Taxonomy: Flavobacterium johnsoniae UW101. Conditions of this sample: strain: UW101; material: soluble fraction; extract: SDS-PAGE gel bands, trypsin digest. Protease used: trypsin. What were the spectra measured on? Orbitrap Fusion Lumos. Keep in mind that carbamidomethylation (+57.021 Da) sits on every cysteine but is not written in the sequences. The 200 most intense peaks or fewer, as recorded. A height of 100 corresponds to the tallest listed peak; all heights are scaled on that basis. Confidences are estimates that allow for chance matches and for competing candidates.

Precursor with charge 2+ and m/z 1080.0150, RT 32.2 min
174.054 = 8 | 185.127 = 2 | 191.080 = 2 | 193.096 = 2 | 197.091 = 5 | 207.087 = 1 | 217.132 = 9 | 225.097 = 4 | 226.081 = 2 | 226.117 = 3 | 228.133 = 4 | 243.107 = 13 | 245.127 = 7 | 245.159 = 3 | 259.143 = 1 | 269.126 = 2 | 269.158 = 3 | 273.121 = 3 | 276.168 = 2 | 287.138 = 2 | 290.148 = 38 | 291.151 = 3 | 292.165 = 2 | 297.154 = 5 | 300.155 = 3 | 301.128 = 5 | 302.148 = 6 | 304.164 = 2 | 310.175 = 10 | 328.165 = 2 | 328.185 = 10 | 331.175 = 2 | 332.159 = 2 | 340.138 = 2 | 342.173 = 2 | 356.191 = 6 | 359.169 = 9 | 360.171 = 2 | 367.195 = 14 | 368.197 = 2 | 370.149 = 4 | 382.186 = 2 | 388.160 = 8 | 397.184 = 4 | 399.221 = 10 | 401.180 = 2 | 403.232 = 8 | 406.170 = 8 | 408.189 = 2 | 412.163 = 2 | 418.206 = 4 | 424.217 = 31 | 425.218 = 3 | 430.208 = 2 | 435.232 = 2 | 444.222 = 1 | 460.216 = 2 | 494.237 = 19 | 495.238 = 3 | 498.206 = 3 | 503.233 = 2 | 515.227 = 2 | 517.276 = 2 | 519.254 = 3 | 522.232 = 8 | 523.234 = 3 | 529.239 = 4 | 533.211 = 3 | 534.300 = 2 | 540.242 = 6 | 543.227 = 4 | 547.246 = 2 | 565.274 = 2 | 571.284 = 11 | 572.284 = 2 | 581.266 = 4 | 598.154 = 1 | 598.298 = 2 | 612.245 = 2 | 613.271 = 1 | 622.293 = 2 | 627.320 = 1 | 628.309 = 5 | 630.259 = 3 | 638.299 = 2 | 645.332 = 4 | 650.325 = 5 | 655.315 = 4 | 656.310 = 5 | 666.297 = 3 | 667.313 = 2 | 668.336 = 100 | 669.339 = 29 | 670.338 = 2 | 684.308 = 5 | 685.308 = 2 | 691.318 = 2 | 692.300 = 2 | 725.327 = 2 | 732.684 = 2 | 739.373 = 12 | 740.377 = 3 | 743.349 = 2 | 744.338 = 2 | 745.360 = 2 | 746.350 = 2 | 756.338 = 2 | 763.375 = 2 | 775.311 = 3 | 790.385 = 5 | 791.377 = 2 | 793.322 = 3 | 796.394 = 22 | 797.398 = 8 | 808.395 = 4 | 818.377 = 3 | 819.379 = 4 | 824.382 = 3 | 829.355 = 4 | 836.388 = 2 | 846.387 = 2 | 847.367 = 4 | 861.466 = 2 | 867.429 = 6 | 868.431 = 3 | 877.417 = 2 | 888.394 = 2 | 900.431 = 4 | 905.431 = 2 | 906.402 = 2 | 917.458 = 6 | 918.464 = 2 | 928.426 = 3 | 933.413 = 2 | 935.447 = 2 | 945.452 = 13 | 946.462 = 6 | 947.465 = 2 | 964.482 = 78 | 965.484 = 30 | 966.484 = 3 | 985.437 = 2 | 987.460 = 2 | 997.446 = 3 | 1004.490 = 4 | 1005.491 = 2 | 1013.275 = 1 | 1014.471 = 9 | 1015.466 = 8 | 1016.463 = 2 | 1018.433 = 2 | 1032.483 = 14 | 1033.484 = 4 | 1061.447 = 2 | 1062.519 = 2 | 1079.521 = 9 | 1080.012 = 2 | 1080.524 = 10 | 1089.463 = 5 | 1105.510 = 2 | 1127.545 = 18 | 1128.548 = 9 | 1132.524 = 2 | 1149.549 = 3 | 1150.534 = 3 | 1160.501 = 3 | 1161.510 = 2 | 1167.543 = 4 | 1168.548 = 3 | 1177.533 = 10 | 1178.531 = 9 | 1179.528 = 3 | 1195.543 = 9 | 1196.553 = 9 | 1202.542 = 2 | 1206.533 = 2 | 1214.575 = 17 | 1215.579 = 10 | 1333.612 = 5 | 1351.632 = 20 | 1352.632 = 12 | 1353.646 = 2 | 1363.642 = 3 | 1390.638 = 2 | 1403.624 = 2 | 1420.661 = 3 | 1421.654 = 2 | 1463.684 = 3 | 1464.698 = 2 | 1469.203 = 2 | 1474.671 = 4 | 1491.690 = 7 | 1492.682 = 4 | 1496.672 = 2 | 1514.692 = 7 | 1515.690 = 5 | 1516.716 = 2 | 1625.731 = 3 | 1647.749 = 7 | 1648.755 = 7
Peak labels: 668.34 y6, 964.48 y10, 290.15 b2, 424.22 y4, 965.48 y10 M+1, 669.34 y6 M+1, 796.39 y8, 1351.63 y13, 1127.55 y11, 1214.58 y12, 367.20 y3, 1032.48 b8, 945.45 b7, 243.11 internal-NQ, 1352.63 y13 M+1, 739.37 y7, 571.28 y5, 1177.53 b9-H2O, 310.18 y2, 1215.58 y12 M+1, 217.13 internal-PF-CO, 1195.54 b9, 1128.55 y11 M+1, 1014.47 b8-H2O, 359.17 internal-PFGG, 1178.53 b9-H2O M+1, 1196.55 b9 M+1, 406.17 internal-NQY, 797.40 y8 M+1, 403.23 b3, 522.23 internal-PFGGY, 1015.47 b8-H2O M+1, 388.16 internal-YHS, 1491.69 b13, 1514.69 y14, 245.13 internal-PF, 917.46 a7, 946.46 b7 M+1, 867.43 y9, 356.19 internal-INQ, 302.15 internal-PFG, 1333.61 y13-H2O, 297.15 internal-PAGA, 301.13 internal-YH, 1515.69 y14 M+1, 628.31 b5-NH3, 790.39 b6-H2O, 418.21 internal-W[Trp->Kynurenin]IN, 1033.48 b8 M+1, 1167.54 a9, 225.10 internal-HS, 370.15 internal-YHS-H2O, 645.33 b5, 808.40 b6, 1492.68 b13 M+1, 1004.49 a8, 1474.67 b13-NH3, 543.23 internal-NQYH, 228.13 internal-IN, 740.38 y7 M+1, 226.12 internal-PAG, 1363.64 b11, 966.48 y10 M+2, 1168.55 a9 M+1, 425.22 y4 M+1, 868.43 y9 M+1, 1420.66 b12, 523.23 internal-PFGGY M+1, 1179.53 b9-H2O M+2, 1625.73 y15-NH3, 291.15 b2 M+1, 519.25 internal-INQY, 928.43 b7-NH3, 947.47 b7 M+2, 1421.65 b12 M+1, 1016.46 b8-H2O M+2, 572.28 y5 M+1, 918.46 a7 M+1, 517.28 b4, 670.34 y6 M+2, 368.20 y3 M+1, 1403.62 b12-NH3, 332.16 internal-YPA, 667.31 y13-H2O^2, 360.17 internal-PFGG M+1, 292.17 y2-H2O, 935.45 y17^2, 1080.01 precursor^2, 746.35 b13^2, 1353.65 y13 M+2, 276.17 internal-W[Trp->Kynurenin]I-CO, 304.16 internal-W[Trp->Kynurenin]I, 1005.49 a8 M+1, 207.09 internal-HS-H2O, 627.32 b5-H2O
Best match: VW[Trp->Kynurenin]INQYHSYPAGAPFGGYK (confidence 90%)
Modified residues: oxidation to kynurenine on W2
Calculated mass: 2158.0272 Da
Mass error: -5.5 ppm
Bonds covered: 16 of 18
Protein match: Aldehyde dehydrogenase (Fjoh_2967, A5FFM7)
Location: 449-467
Precursor neutral mass: 2158.015 Da
Order taken from the database: V1-W2, Y18-K19